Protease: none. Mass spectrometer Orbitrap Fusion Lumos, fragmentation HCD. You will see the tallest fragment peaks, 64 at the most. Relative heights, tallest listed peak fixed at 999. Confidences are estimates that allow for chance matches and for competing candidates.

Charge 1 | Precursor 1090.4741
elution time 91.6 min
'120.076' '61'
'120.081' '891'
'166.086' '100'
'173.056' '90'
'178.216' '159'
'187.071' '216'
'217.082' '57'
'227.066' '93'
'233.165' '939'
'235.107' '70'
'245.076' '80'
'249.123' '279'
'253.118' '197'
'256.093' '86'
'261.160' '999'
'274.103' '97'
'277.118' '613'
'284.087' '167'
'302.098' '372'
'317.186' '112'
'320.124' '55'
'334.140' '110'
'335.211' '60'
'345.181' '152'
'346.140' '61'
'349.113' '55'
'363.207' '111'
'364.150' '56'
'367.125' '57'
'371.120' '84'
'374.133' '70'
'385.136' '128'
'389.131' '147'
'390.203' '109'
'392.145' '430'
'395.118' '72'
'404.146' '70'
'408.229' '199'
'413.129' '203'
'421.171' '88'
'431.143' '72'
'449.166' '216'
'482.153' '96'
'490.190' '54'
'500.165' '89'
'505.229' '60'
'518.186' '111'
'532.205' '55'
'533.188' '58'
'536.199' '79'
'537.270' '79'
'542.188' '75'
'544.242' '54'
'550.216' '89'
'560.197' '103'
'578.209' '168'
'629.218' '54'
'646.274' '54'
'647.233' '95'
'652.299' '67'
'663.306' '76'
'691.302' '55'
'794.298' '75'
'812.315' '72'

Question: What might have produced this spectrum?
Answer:
#1 FLFEDGESF - 0.99

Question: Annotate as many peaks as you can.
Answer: 166.086 y1+; 253.118 y2+; 261.160 b2+; 408.229 b3+; 537.270 b4+; 652.299 b5+; 235.107 y2-H2O+; 364.150 y3-H2O+; 421.171 y4-H2O+; 536.199 y5-H2O+; 812.315 y7-H2O+; 691.302 b6-H2O+; 233.165 a2+; 256.093 int. GES-H2O; 274.103 int. GES; 284.087 int. EDG-H2O; 302.098 int. EDG; 374.133 int. FED-H2O; 389.131 int. DGES; 390.203 int. LFE; 392.145 int. FED; 431.143 int. EDGE; 449.166 int. FEDG; 505.229 int. LFED; 120.081 imm(F)

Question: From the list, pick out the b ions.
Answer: b2, b3, b4 and b5.